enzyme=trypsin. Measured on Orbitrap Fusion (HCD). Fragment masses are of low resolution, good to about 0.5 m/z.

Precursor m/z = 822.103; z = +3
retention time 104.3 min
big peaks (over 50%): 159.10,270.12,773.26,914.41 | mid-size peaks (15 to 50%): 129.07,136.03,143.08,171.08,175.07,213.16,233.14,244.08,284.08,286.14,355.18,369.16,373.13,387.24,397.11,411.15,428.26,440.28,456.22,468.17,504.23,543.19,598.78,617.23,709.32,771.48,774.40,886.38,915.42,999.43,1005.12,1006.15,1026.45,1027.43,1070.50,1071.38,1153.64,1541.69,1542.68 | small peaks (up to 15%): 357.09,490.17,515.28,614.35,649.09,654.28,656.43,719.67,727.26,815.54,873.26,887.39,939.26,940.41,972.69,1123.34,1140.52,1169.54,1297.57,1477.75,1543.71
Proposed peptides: {"GIVWPDAIAPFQVAILPM(ox)NMHK": "60%", "GIVWPDAIAPFQVAILPMNM(ox)HK": "35%"}
Too few site-determining ions to place the modification firmly.
Labelled peaks, taking the likeliest candidate: y2 = 284.08, y6 = 773.26, y6++ = 387.24, y7 = 886.38, y8 = 999.43, y9 = 1070.50, y10 = 1169.54, y11 = 1297.57, y13 = 1541.69, y13++ = 771.48, y18++ = 1005.12, b2 = 171.08, b3 = 270.12, b4 = 456.22, y1-H2O = 129.07, y3-H2O = 397.11, a2 = 143.08, a4 = 428.26, W immonium = 159.10, y6 isotope = 774.40, y7 isotope = 887.39, y9 isotope = 1071.38, y13 isotope = 1542.68